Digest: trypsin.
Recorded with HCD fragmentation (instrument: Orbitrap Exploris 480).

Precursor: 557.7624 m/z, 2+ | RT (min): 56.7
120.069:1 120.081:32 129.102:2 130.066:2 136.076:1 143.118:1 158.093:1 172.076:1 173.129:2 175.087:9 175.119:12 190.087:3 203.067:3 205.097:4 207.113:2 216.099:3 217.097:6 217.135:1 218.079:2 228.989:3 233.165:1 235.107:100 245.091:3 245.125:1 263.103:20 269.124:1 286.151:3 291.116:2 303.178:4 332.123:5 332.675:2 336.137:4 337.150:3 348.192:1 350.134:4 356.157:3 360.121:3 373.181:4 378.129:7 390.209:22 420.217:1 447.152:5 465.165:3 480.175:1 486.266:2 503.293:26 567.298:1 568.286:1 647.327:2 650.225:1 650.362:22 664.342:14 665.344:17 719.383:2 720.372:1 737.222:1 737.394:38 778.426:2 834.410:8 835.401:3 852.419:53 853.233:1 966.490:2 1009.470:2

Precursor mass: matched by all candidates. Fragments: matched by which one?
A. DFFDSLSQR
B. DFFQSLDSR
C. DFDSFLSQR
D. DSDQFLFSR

C. Ion types: b and y; matched: 6 for A, 3 for B, 10 for C and 2 for D.

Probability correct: 99%
Fragment annotation:
m/z 175.12: y1
m/z 303.18: y2
m/z 390.21: y3
m/z 503.29: y4
m/z 650.36: y5
m/z 737.39: y6
m/z 852.42: y7
m/z 263.10: b2
m/z 378.13: b3
m/z 465.17: b4
m/z 158.09: y1-NH3
m/z 286.15: y2-NH3
m/z 373.18: y3-NH3
m/z 486.27: y4-NH3
m/z 719.38: y6-H2O
m/z 720.37: y6-NH3
m/z 834.41: y7-H2O
m/z 835.40: y7-NH3
m/z 245.09: b2-H2O
m/z 360.12: b3-H2O
m/z 447.15: b4-H2O
m/z 235.11: a2
m/z 350.13: a3
m/z 203.07: internal-DS
m/z 216.10: internal-SQ
m/z 348.19: internal-SFL
m/z 120.08: imm F